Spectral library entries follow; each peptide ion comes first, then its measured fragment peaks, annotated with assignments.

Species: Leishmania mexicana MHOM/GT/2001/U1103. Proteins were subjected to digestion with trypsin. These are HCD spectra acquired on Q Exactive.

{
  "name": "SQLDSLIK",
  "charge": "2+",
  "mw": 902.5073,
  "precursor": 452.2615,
  "m_z": [181.061, 188.103, 197.128, 198.087, 199.071, 199.180, 201.123, 203.066, 216.098, 225.123, 229.118, 234.145, 237.123, 242.186, 251.102, 260.140, 260.197, 267.116, 298.140, 303.213, 316.150, 340.150, 373.281, 383.229, 397.208, 401.240, 409.172, 411.224, 427.183, 429.234, 460.313, 494.261, 514.324, 522.255, 528.247, 575.339, 620.317, 688.423, 691.356, 799.458],
  "abundance": [53, 8, 22, 6, 19, 9, 28, 10, 82, 12, 41, 11, 7, 10, 9, 9, 67, 6, 86, 24, 100, 12, 11, 25, 7, 25, 23, 37, 31, 36, 48, 10, 7, 14, 7, 43, 9, 76, 10, 36],
  "ion": ["", "a2", "", "b2-H2O", "b2-NH3", "", "", "", "b2", "", "", "", "", "y2-H2O", "", "", "y2", "", "internal-LDS-H2O", "", "internal-LDS", "", "y3", "", "", "", "", "", "b4-NH3", "internal-LDSL", "y4", "", "", "", "", "y5", "", "y6", "", "y7-NH3"]
}
Assignment confidence: almost certain, 98%

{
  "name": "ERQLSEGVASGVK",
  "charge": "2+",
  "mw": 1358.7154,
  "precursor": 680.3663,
  "m_z": [198.088, 216.098, 246.181, 269.125, 286.151, 287.172, 303.202, 369.140, 379.170, 390.234, 397.183, 461.271, 527.293, 614.324, 617.356, 630.366, 743.371, 746.398, 783.373, 800.386, 833.443, 853.456, 871.465, 899.458, 942.496, 947.457, 970.503, 1029.532, 1039.500, 1057.524, 1061.489, 1086.558, 1087.537, 1096.535, 1114.548, 1185.618, 1213.626, 1214.613, 1230.600, 1231.627],
  "abundance": [12, 5, 17, 15, 16, 5, 33, 6, 13, 49, 6, 28, 6, 6, 13, 6, 22, 5, 5, 64, 12, 5, 44, 54, 37, 5, 29, 16, 6, 25, 5, 34, 6, 16, 100, 65, 22, 6, 5, 5],
  "ion": ["internal-ASG-H2O", "internal-ASG", "y2", "b2-NH3", "b2", "", "y3", "", "", "y4", "b3-NH3", "y5", "b4", "b5", "y7", "", "b6", "y8", "", "b7", "y9", "", "a8", "b8", "a9", "", "b9", "a10", "", "b10", "", "a11", "", "b11-H2O", "b11", "a12", "b12", "", "", ""]
}
Assignment confidence: almost certain, 99%

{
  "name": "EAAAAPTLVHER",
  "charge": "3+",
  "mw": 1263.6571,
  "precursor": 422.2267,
  "m_z": [181.097, 183.076, 185.165, 187.144, 199.107, 201.123, 213.159, 218.150, 226.119, 244.092, 254.113, 267.113, 272.124, 275.171, 294.181, 297.155, 304.161, 312.191, 325.150, 357.177, 377.713, 388.255, 414.200, 424.193, 426.240, 431.235, 441.220, 485.241, 502.272, 511.262, 516.313, 540.289, 544.318, 615.359, 631.341, 653.373, 730.411, 754.421, 764.404, 851.473],
  "abundance": [16, 14, 82, 9, 20, 13, 15, 18, 14, 38, 22, 13, 9, 55, 12, 14, 13, 8, 13, 9, 10, 42, 13, 20, 24, 11, 49, 9, 22, 14, 40, 59, 14, 16, 100, 69, 41, 97, 12, 45],
  "ion": ["internal-PT-H2O", "b2-H2O", "internal-LV-CO", "", "internal-PT", "", "internal-LV", "", "", "", "b3-H2O", "", "b3", "", "internal-PTL-H2O", "", "y2", "internal-PTL", "b4-H2O", "", "y6++", "", "b5", "y3-NH3", "y7++", "", "y3", "", "", "", "", "y4", "", "", "", "y5", "", "y6", "", "y7"]
}
Assignment confidence: almost certain, 99%

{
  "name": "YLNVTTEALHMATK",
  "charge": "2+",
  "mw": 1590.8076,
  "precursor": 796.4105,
  "m_z": [186.124, 201.124, 202.366, 214.118, 222.628, 227.103, 228.098, 228.133, 242.076, 244.165, 246.108, 248.160, 249.160, 255.047, 272.172, 277.155, 295.140, 299.170, 303.639, 319.199, 327.165, 391.197, 450.234, 552.275, 553.270, 587.298, 641.328, 653.318, 683.315, 764.415, 771.419, 784.369, 821.385, 847.449, 1102.560, 1148.543, 1237.664],
  "abundance": [18, 21, 8, 9, 8, 11, 17, 19, 9, 47, 19, 12, 100, 9, 10, 65, 7, 10, 8, 14, 12, 56, 15, 12, 20, 18, 11, 13, 12, 13, 18, 14, 16, 13, 51, 22, 13],
  "ion": ["internal-NV-CO", "internal-VT", "", "internal-NV", "", "", "", "internal-LN", "", "", "", "y2", "a2", "", "", "b2", "", "", "", "y3", "", "b3", "y4", "", "", "y5", "", "", "", "", "y7", "", "", "", "y10", "", ""]
}
Assignment confidence: almost certain, 99%